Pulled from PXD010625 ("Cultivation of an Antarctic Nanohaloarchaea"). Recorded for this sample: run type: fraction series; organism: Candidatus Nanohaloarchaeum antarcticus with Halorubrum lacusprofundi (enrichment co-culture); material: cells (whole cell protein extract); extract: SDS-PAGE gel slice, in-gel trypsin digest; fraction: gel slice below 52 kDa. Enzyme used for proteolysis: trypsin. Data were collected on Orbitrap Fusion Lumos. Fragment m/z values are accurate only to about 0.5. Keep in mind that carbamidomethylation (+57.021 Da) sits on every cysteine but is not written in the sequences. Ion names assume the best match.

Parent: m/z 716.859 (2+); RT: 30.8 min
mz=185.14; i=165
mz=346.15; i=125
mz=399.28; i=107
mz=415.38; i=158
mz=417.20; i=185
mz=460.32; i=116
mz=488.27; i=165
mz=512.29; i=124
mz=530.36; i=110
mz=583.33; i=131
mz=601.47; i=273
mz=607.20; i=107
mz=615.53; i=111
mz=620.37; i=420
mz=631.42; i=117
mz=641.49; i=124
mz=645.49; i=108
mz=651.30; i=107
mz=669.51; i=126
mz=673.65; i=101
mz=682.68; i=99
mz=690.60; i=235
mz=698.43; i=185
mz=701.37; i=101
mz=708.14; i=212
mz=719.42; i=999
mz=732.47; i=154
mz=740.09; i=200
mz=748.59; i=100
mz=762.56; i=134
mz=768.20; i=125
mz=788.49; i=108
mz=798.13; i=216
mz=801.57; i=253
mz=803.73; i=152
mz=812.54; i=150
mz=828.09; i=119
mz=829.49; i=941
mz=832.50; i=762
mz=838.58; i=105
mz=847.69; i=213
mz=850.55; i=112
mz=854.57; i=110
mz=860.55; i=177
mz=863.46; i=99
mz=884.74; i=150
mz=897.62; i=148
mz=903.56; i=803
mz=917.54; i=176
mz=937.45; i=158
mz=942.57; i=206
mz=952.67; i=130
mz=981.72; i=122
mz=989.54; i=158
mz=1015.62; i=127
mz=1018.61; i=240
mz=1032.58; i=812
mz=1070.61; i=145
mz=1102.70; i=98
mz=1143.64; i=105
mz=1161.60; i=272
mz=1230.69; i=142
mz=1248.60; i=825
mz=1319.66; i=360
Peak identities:
| m/z | ion |
|---|---|
| 460.32 | y4 |
| 620.37 | y5 +C |
| 719.42 | y6 +V |
| 832.50 | y7 +I |
| 903.56 | y8 +A |
| 1032.58 | y9 +E |
| 1161.60 | y10 +E |
| 1248.60 | y11 +S |
| 1319.66 | y12 +A |
| 185.14 | b2 +IA |
| 530.36 | b5 +SEE |
| 601.47 | b6 +A |
| 701.37 | y6-18 |
| 1143.64 | y10-18 |
| 512.29 | b5-18 |
| 583.33 | b6-18 |
| 1070.61 | b10-18 |
| 1230.69 | a12 or y11-18 |
| 708.14 | precursor-18^2 |
First choice: IASEEAIVCDVAR (prob. 99%)
Modified residues: only the fixed ones | Formula: C59H101N17O22S | Theoretical neutral mass: 1431.7028 Da | Explained intensity: 48% | Bonds covered: 9 of 12 | Measured neutral mass: 1431.703 Da